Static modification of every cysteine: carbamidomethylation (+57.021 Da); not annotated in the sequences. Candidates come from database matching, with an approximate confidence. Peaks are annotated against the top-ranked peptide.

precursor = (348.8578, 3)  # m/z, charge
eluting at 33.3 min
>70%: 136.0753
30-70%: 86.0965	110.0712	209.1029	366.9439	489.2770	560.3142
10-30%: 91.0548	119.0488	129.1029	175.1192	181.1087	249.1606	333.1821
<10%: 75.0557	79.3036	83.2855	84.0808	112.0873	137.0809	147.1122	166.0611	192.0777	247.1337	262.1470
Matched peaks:
- 175.1192: y1
- 262.1470: y2
- 333.1821: y3
- 489.2770: y5
- 560.3142: y6
- 249.1606: a2
- 181.1087: int AH-28
- 209.1029: int AH
- 86.0965: immonium L/I
- 110.0712: immonium H
- 112.0873: immonium R-17
- 136.0753: immonium Y
First choice: YIAHAGVASR
Posterior probability: 99%
Mods: none; Error: +0.3 ppm; Matched intensity: 73%; Bonds covered: 5 of 9; Species: Streptococcus pneumoniae; Measured neutral mass: 1043.552 Da

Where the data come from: The study covers Streptococcus pneumoniae TIGR4 and Streptococcus pneumoniae D39. The sample: strain: TIGR4; genotype: wild type; material: cell lysate; extract: size-exclusion fractions 4-5, >10 kDa, SDS-PAGE band. Enzyme: trypsin. Recorded on Q Exactive HF.